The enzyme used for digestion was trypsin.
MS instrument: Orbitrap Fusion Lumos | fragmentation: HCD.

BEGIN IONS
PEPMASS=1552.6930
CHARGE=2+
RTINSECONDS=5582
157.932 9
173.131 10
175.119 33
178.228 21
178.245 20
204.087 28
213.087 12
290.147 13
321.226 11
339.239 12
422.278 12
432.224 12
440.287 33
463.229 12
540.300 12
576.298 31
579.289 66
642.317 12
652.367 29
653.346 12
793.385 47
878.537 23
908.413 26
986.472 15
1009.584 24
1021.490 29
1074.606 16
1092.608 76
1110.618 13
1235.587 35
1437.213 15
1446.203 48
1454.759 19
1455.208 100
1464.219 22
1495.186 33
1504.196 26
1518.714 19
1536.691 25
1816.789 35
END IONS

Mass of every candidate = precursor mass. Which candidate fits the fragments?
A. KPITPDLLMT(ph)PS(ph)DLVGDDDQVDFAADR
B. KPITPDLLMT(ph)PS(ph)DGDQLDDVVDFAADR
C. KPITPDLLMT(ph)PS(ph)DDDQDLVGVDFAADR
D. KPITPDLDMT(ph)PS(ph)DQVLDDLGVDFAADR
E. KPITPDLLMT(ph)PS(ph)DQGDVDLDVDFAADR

E = KPITPDLLMT(ph)PS(ph)DQGDVDLDVDFAADR. The b and y ions that match come to 10 for A, 11 for B, 10 for C, 8 for D and 13 for E.

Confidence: fairly high, 90%
Identified fragments: 175.119 is y1 | 290.147 is y2 | 432.224 is y4 | 579.289 is y5 | 793.385 is y7 | 908.413 is y8 | 1021.490 is y9 | 1235.587 is y11 | 339.239 is b3 | 440.287 is b4 | 652.367 is b6 | 878.537 is b8 | 1009.584 is b9 | 1816.789 is y17-H3PO4 | 321.226 is b3-H2O | 422.278 is b4-H2O | 1092.608 is b10-H3PO4 | 213.087 is int PD